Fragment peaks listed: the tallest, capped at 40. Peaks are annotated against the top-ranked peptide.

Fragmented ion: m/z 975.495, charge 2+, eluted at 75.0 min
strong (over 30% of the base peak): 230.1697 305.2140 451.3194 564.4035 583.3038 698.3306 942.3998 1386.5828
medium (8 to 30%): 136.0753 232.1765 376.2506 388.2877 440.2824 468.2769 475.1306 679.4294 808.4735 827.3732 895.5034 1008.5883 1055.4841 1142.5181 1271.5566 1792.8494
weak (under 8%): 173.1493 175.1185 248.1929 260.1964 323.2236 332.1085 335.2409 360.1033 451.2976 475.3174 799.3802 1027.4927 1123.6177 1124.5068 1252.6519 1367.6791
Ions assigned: 942.3998 b5, 451.3194 y1, 564.4035 y2, 1386.5828 b9, 305.2140 cleaved tag, 698.3306 b3, 583.3038 b2, 468.2769 b1, 440.2824 a1, 895.5034 y5, 827.3732 b4, 1055.4841 b6, 679.4294 y3, 1008.5883 y6, 1271.5566 b8, 136.0753 imm(Y), 475.1306 DDED internal, 1142.5181 b7, 808.4735 y4, 332.1085 SED internal, 1123.6177 y7, 1124.5068 b7-H2O, 799.3802 a4, 1027.4927 a6, 1367.6791 y9, 1252.6519 y8, 360.1033 DDE internal
Rank 1: [+304.2071]-YDDEDISEDIK[+304.2071]
Posterior probability: 0.99
PTMs: a TMTpro tag on the N-terminus and a TMTpro tag on K11
Explained intensity: 80%
Backbone bonds with an ion: 10 of 10
Precursor neutral mass: 1948.975 Da

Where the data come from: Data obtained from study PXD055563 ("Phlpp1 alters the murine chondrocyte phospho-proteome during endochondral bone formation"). Organism: Mus musculus. Sample conditions: material: chondrocytes; extract: total protein (unenriched); fraction: 07. Proteolytic enzyme: trypsin. Measured on Orbitrap Fusion Lumos.